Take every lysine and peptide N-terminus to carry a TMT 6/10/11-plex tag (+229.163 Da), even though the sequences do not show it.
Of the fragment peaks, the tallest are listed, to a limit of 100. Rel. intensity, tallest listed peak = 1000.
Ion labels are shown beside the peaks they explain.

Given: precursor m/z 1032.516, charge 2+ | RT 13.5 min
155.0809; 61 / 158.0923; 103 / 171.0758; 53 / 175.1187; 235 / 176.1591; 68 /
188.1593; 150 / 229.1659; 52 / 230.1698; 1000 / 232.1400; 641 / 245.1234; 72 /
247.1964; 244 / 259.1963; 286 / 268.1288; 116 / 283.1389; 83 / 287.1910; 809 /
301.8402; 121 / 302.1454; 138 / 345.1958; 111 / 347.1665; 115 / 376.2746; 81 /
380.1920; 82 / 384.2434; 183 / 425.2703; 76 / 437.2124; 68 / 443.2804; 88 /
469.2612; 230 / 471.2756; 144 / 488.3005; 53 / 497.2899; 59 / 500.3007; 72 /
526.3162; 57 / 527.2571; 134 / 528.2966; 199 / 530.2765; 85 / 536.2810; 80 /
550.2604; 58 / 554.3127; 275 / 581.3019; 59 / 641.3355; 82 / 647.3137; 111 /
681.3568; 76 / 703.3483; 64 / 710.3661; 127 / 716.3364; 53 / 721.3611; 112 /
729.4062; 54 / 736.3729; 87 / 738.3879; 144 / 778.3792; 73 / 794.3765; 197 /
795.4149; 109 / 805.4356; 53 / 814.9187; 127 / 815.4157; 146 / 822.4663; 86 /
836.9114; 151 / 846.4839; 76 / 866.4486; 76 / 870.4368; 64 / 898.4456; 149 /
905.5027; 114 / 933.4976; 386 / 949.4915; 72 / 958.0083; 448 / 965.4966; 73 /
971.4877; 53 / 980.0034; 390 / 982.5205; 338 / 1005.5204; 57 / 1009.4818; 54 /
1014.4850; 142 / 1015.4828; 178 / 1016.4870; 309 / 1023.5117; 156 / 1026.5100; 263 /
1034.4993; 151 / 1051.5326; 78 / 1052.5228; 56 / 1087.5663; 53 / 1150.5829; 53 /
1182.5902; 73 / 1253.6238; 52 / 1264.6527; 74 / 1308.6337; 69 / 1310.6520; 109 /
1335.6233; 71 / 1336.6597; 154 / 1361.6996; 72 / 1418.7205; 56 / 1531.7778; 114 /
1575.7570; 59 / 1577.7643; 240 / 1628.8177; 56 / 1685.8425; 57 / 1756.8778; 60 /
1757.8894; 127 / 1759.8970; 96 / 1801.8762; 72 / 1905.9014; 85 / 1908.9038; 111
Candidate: none found
Precursor neutral mass: 2063.017 Da

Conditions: The sample was sourced from Haliotis discus hannai. Experimental condition: run type: fraction series; material: cerebral ganglion; time of day: 00:00 (group D) and 12:00 (group L) mixed in TMT set. Proteins were cut into peptides with trypsin. Acquisition: HCD on LTQ FT.